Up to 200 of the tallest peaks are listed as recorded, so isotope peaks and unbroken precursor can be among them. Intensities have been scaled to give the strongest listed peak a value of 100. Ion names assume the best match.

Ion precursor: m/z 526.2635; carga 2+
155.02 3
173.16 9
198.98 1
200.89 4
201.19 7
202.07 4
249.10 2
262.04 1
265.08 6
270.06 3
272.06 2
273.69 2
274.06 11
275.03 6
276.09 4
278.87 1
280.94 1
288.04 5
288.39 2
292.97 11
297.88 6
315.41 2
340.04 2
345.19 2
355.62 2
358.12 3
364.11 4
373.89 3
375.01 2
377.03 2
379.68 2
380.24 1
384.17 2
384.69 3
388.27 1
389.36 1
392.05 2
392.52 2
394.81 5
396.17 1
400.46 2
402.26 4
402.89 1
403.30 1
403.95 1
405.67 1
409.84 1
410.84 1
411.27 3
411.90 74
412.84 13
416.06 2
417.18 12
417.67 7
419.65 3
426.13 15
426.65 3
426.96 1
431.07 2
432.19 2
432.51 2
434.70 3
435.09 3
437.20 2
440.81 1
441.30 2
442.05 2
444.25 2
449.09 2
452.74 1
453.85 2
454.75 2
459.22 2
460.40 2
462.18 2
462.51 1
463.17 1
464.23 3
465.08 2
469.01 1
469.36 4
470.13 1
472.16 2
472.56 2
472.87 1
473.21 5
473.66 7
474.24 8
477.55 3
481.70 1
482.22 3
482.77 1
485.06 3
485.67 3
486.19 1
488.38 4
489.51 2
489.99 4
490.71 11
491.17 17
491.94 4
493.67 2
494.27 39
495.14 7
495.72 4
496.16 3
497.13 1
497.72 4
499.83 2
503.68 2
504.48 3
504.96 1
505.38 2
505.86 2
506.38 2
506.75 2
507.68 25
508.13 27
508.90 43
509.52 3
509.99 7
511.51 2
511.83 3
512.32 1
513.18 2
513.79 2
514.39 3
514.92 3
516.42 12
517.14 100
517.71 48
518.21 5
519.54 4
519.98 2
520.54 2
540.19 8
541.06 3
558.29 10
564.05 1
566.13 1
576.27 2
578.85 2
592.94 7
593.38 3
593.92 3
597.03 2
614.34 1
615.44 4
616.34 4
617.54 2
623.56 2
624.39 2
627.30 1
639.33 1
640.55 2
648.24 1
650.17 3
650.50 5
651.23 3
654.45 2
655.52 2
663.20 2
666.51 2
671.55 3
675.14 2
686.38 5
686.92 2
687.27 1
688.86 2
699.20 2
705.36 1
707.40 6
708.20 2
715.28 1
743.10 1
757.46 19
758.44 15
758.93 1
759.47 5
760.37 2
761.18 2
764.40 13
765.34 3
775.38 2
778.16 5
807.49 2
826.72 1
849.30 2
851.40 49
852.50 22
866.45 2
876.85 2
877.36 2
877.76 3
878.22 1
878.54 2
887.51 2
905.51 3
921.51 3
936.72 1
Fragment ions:
y2	274.06
y3	437.20
y4	494.27
y5	593.38
y7	707.40
y8	764.40
y9	851.40
y9(2+)	426.13
y10(2+)	490.71
b3	288.04
b7	558.29
b10	877.36
y5-17	576.27
y9-18(2+)	417.18
b3-18	270.06
b5-18	384.17
b7-18	540.19
a2	173.16
parent-18(2+)	517.14
y4 M+1	495.14
b7-18 M+1	541.06
y8 M+1	765.34
y9 M+1	852.50
Proposed sequence: AESGGGVGYVR
How sure: firm
Lower-ranked matches: none in contention
Chemical formula: C44H70N14O16
Calculated mass: 1050.5094 Da
Mass error: +2.9 ppm
Matched intensity: 32%

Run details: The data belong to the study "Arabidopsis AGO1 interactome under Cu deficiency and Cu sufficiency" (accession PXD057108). Derived from Arabidopsis thaliana. The study searches for proteins interacting with ARGONAUTE 1 (AGO1) in Arabidopsis seedlings grown under copper deficiency or copper sufficiency. Twin-Strep-tagged AGO1 complexes from independent transgenic lines were affinity purified and identified by tandem MS, with a TST-GFP line as a control for nonspecific binding. Sample details: strain: Col-0; material: seedlings; time: 12 days growth; extract: Strep-Tactin affinity purification of TST-AGO1 complexes. Protease: trypsin. Measured on Orbitrap Fusion (CID). The fragment scans are low resolution (about ±0.5 m/z).